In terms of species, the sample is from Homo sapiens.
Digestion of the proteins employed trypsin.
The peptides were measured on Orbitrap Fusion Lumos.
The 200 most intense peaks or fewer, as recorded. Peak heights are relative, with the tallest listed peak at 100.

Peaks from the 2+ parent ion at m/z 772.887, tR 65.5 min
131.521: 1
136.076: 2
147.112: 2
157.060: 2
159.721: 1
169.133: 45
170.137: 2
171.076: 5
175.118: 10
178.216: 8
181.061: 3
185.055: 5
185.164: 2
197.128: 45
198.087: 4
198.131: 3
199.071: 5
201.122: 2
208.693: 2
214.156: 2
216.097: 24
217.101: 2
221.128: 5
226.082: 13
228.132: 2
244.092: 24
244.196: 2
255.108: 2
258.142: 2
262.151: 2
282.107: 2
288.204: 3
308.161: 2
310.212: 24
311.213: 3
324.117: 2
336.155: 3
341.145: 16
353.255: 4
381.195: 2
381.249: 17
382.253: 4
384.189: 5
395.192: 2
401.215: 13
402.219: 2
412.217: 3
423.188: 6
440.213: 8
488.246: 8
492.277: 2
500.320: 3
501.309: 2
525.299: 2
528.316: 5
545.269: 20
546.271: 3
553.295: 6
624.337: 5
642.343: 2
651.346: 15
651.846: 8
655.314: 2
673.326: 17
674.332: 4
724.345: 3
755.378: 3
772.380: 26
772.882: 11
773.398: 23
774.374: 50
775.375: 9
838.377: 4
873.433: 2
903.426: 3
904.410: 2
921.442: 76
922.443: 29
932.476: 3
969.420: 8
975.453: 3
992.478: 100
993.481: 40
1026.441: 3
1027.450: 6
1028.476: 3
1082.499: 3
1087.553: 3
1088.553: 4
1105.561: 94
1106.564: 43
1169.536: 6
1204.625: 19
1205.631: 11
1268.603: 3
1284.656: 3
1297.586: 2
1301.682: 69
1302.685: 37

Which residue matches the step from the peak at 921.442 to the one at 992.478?
The residue matching the gap of 71.036 is alanine (A), residue mass 71.037.

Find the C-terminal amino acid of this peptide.
Arginine (R)

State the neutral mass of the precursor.
The neutral mass is 1543.759 Da, from (m/z − 1.00728) × 2.

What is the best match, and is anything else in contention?
NEPVLAFTQGSPER
Probability correct: 99%

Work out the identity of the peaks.
992.478 (y9) | 1105.561 (y10) | 921.442 (y8) | 1301.682 (y12) | 169.133 (internal PV-CO) | 197.128 (internal PV) | 1106.564 (y10+i) | 993.481 (y9+i) | 1302.685 (y12+i) | 922.443 (y8+i) | 216.097 (a2) | 244.092 (b2) | 310.212 (internal PVL) | 545.269 (y5) | 1204.625 (y11) | 381.249 (internal PVLA) | 673.326 (y6) | 341.145 (b3) | 651.346 (y12²⁺) | 401.215 (y3) | 226.082 (b2-H2O) | 1205.631 (y11+i) | 175.118 (y1) | 488.246 (y4) | 440.213 (b4) | 651.846 (y12²⁺+i) | 423.188 (b4-NH3) | 553.295 (b5) | 384.189 (y3-NH3) | 624.337 (b6) | 528.316 (internal PVLAF) | 382.253 (internal PVLA+i) | 674.332 (y6+i) | 903.426 (y8-H2O) | 311.213 (internal PVL+i) | 546.271 (y5+i) | 975.453 (y9-NH3) | 412.217 (a4) | 198.131 (internal PV+i) | 1284.656 (y12-NH3) | 1087.553 (y10-H2O) | 324.117 (b3-NH3) | 904.410 (y8-NH3) | 655.314 (y6-H2O) | 642.343 (y12-H2O²⁺) | 525.299 (a5) | 402.219 (y3+i) | 170.137 (internal PV-CO+i) | 217.101 (a2+i)

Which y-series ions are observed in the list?
y1, y3, y4, y5, y6, y8, y9, y10, y11 and y12.